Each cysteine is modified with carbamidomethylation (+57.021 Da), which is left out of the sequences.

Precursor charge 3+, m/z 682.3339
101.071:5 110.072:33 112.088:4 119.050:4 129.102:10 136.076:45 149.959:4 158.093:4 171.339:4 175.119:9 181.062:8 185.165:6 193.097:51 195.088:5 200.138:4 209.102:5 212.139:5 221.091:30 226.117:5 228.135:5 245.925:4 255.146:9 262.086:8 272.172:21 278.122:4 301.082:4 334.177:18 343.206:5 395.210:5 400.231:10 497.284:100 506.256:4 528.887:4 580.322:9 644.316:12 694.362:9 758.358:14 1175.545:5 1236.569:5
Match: GYIVSAHGTSSNLNM[Oxidation]PGAPR
Probability correct: 90%
Mods: oxidation on M15; Calculated monoisotopic mass: 2043.9796 Da; Mass error: +0.1 ppm; Matched intensity: 84%; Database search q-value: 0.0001; Residues the ladder does not order: G1-Y2, V4-L13
Matched peaks:
110.07: imm H
112.09: imm R-NH3
136.08: imm Y
158.09: y1-NH3
175.12: y1
193.10: a2
195.09: HG internal
200.14: NL-CO internal
209.10: AH internal
221.09: b2
226.12: PGA internal
228.14: NL internal
255.15: y2-NH3
262.09: NM[Oxidation] internal
272.17: y2
334.18: b3
343.21: y3
400.23: y4
497.28: y5
580.32: y6-CH4SO
644.32: y6
694.36: y7-CH4SO
758.36: y7

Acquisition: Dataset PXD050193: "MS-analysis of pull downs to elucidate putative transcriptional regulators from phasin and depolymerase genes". Sample from Cupriavidus necator H16. Enzyme used for proteolysis: trypsin. The data come from Q Exactive HF. Multiply charged fragments may be listed at their singly charged m/z, since the data were charge-deconvoluted.